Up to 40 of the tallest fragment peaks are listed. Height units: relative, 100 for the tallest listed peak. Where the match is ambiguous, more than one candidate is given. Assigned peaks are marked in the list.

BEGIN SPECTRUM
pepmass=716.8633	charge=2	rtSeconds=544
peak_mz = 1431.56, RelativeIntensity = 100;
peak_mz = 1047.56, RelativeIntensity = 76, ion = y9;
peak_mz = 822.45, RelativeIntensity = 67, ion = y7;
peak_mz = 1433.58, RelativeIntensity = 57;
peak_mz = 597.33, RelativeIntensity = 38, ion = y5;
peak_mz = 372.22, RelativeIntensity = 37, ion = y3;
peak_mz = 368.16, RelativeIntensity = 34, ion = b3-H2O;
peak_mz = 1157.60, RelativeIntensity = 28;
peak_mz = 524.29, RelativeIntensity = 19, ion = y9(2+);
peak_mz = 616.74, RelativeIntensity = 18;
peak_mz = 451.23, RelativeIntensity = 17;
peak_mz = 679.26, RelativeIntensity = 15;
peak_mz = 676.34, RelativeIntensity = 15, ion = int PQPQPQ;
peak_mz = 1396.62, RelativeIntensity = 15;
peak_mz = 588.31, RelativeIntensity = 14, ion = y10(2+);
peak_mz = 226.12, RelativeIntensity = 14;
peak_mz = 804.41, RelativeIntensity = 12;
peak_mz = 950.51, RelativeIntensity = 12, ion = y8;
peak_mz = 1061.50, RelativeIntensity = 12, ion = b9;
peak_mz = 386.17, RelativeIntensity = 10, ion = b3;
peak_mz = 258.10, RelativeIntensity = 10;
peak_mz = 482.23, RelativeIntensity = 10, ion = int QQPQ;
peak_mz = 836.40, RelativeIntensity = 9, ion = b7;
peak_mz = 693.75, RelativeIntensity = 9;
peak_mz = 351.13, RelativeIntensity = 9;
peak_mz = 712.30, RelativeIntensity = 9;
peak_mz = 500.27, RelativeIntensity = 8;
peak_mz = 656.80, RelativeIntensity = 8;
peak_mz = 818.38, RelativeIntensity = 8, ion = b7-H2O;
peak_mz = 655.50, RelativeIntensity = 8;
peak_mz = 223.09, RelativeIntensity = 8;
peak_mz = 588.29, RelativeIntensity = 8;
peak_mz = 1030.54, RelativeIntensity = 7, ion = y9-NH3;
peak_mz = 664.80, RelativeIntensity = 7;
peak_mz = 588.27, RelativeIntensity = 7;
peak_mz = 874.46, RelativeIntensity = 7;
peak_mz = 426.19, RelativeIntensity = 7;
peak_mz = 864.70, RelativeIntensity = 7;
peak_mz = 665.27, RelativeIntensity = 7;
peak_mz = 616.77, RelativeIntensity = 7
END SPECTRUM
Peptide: EQQPQPQPQPQK, probability 0.99
Elemental formula: C61H97N19O21 | Precursor error: +1.0 ppm | Backbone bonds with an ion: 6 of 11 | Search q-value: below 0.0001 | Taxon: Mus musculus | Precursor neutral mass: 1431.712 Da | Order not fixed by the main ion series: E1-Q2, P6-Q7, P8-Q9, P10-K12

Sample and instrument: organism=Mus musculus. Sample details: material: bone marrow myeloma cells; treatment: immunoprecipitation with anti-YBX1 antibody; extract: YBX1 immunoprecipitate, in-gel trypsin digest. Digestion was done with trypsin. Note that the data were acquired on Q Exactive HF with CID fragmentation.